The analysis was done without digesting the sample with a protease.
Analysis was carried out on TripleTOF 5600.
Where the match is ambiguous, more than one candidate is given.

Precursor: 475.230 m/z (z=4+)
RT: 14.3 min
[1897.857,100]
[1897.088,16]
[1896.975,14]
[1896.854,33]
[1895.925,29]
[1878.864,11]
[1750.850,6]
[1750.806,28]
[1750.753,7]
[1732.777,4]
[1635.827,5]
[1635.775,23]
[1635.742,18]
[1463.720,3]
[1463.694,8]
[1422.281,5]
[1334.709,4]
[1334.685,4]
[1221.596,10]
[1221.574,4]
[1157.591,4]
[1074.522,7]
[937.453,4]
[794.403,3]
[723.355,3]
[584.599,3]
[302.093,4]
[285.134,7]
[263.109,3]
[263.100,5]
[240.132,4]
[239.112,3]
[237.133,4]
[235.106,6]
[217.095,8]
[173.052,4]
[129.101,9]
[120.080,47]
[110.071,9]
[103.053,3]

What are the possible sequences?
FDGDEIFHVDM(+15.99)AKKET, probability 99%

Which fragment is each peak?
imm H: 110.071
imm F: 120.080
a(2): 235.106
b(2): 263.100
internal-GDE: 302.093
y(6): 723.355
y(8): 937.453
y(9): 1074.522
y(10)-CH4SO: 1157.591
y(10): 1221.596
y(11): 1334.685
y(12): 1463.720
y(14): 1635.775
y(15)-H2O: 1732.777
y(15): 1750.806
p: 1897.857

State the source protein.
HLA class II histocompatibility antigen, DR alpha chain (HLA-DRA, P01903), residues 51 to 66.

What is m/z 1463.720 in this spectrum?
What appears at m/z 1463.720 is y(12), namely the last 12 residues (EIFHVDMAKKET), charge 1+.